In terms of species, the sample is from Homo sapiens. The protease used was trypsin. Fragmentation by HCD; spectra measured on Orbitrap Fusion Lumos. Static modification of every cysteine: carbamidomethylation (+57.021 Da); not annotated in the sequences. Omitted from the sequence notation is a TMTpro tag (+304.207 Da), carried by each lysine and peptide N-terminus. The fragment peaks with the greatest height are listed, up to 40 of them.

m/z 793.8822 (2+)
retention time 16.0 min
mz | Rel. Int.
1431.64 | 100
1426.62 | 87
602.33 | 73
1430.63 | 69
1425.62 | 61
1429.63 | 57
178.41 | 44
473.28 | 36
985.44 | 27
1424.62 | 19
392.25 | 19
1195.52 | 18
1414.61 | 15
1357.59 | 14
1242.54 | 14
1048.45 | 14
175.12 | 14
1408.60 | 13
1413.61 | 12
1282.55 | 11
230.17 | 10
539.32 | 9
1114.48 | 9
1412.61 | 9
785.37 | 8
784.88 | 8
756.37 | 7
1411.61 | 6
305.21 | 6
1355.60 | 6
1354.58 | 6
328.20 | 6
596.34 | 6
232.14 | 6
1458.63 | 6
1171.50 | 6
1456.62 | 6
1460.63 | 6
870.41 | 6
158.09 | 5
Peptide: SFGCNDEGALGR
Confidence: firm
Next best: none found
Formula: C59[13C]7H104N18[15N]2O23S
Calculated monoisotopic mass: 1585.7479 Da
Error: +1.2 ppm
Intensity explained: 35%
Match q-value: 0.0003
Species: Homo sapiens
Measured neutral mass: 1585.750 Da
Assignments: 602.33 y(6) | 473.28 y(5) | 985.44 b(6) | 392.25 b(1) | 1195.52 y(11) | 1242.54 b(9) | 1048.45 y(10) | 175.12 y(1) | 539.32 b(2) | 1114.48 b(7) | 785.37 precursor-NH3++ | 784.88 precursor-H2O++ | 756.37 b(4) | 305.21 tag ion | 328.20 y(3)-NH3 | 596.34 b(3) | 232.14 y(2) | 1171.50 b(8) | 870.41 b(5) | 158.09 y(1)-NH3